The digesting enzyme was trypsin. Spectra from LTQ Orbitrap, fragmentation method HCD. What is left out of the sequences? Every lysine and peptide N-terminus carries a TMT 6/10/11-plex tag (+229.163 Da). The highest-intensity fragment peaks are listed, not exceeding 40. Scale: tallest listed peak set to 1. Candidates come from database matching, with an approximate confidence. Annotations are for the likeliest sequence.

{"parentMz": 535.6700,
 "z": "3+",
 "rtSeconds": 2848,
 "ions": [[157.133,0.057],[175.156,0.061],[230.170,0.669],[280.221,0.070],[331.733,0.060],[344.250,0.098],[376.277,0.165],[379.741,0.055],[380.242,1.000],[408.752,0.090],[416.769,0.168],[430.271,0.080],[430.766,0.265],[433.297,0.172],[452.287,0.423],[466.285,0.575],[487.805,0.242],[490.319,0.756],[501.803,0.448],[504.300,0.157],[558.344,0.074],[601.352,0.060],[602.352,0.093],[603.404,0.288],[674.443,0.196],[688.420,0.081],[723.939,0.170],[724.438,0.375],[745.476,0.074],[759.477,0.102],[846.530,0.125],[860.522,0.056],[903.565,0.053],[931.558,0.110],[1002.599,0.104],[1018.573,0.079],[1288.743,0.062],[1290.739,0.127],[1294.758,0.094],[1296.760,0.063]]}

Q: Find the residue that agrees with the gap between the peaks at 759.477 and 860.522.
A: The residue mass of threonine (T) is 101.048, which matches the gap of 101.045.

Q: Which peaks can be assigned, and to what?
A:
mz,ion
376.277,y(1)
433.297,y(2)
490.319,y(3)
603.404,y(4)
674.443,y(5)
745.476,y(6)
846.530,y(7)
1018.573,y(9)
759.477,b(3)
380.242,b(3) 2+
860.522,b(4)
430.766,b(4) 2+
931.558,b(5)
466.285,b(5) 2+
1002.599,b(6)
501.803,b(6) 2+
558.344,b(7) 2+
903.565,a(5)
230.170,whole tag

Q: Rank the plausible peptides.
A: KGDTAALGGK
Match confidence: firm